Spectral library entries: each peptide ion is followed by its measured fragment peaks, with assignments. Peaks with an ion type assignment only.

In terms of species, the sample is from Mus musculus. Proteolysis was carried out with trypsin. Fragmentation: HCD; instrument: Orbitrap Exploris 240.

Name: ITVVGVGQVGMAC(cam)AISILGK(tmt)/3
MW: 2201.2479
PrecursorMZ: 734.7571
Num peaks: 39
133.0428 100 imm. C(cam)
173.1282 89 int(TV-28)
183.1127 26 int(TV-18)
186.0872 31 int(GQ)
187.1439 38 a2
197.1282 93 b2-18
201.1232 59 int(TV)
204.0799 31 int(AC(cam)-28)
215.1387 72 b2
230.1698 146 tag ion
232.0746 61 int(AC(cam))
256.1653 24 int(VVG)
285.1553 28 int(VGQ)
296.1966 219 b3-18
303.1117 21 int(AC(cam)A)
314.2072 51 b3
342.1767 29 int(GVGQ)
357.2130 28 int(TVVG)
376.2753 176 y1
385.2812 25 a4
413.2755 31 b4
433.2968 999 y2
452.2862 56 b5-18
470.2970 40 b5
546.3807 702 y3
551.3547 57 b6-18
569.3652 58 b6
659.4647 148 y4
736.4346 29 b8-18
746.4964 343 y5
754.4454 46 b8
835.5029 24 b9-18
853.5135 42 b9
859.5808 55 y6
910.5354 56 b10
930.6183 23 y7
1041.5757 21 b11
1090.6499 19 y8
1112.6119 21 b12
Probability: 0.99

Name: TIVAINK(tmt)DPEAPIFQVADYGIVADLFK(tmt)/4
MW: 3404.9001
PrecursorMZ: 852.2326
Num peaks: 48
120.0806 209 imm. F
136.0755 424 imm. Y
143.1177 113 int(VA-28)
171.1125 101 int(VA)
183.1488 119 int(PI-28)
187.1438 430 a2
211.1438 121 int(PI)
213.1592 42 int(IV)
215.1388 352 b2
227.1024 38 int(PE)
230.1697 198 tag ion
276.1339 166 int(FQ)
286.1395 162 int(VAD)
298.1395 103 int(PEA)
314.2071 167 b3
336.1190 55 int(DYG)
358.2122 81 int(PIF)
367.2339 48 b4-18
375.2025 56 int(FQV)
376.2753 620 y1
385.2440 171 b4
413.1653 36 int(DPEA)
414.1981 55 int(QVAD)
486.2706 194 int(PIFQ)
498.3280 37 b5
508.2765 40 int(PEAPI)
523.3436 999 y2
585.3383 100 int(PIFQV)
587.3341 141 int(NK(tmt)D)
636.4273 420 y3
655.8773 37 b10(2+)
656.3763 63 int(PIFQVA)
691.3971 71 b11(2+)
700.4205 95 int(INK(tmt)D)
751.4541 522 y4
796.4656 66 b13(2+)
822.4914 582 y5
921.5596 300 y6
934.0292 54 b15(2+)
969.6290 98 b7
1034.6443 38 y7
1084.6554 338 b8
1091.6650 84 y8
1310.7516 128 b10
1353.7975 47 a11
1369.7451 49 y10
1381.7871 275 b11
1591.9270 49 b13
Probability: 0.99

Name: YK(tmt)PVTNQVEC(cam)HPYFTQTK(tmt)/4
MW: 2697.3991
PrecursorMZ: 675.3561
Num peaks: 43
110.0711 329 imm. H
120.0806 47 imm. F
136.0755 237 imm. Y
169.1333 438 int(PV-28)
197.1282 163 int(PV)
201.1233 30 int(VT)
216.0976 43 int(TN)
230.1698 596 tag ion
233.1286 79 int(PY-28)
235.1187 33 int(HP)
243.1085 53 int(NQ)
261.1230 70 int(PY)
270.1013 37 int(C(cam)H-28)
280.1652 53 int(PVT-18)
298.0963 46 int(C(cam)H)
298.1758 80 int(PVT)
342.1765 32 int(NQV)
344.1562 53 int(TNQ)
376.2754 266 y1
412.2186 33 int(PVTN)
427.1391 51 int(EC(cam)H)
477.3228 273 y2
493.3330 61 a2
504.3019 56 b2-17
521.3278 999 b2
554.3860 37 int(K(tmt)PV)
557.3073 31 y7(2+)
588.3544 55 y3-17
605.3816 160 y3
616.8342 51 y8-18(2+)
689.4554 41 a4
706.4287 222 y4
717.4485 83 b4
819.9094 48 y11(2+)
853.4972 174 y5
875.4278 60 y12-17(2+)
940.9590 36 y13(2+)
991.4821 59 y14(2+)
1016.5607 97 y6
1095.6013 46 y7-18
1096.5957 55 y7-17
1113.6129 641 y7
1250.6719 31 y8
Probability: 0.99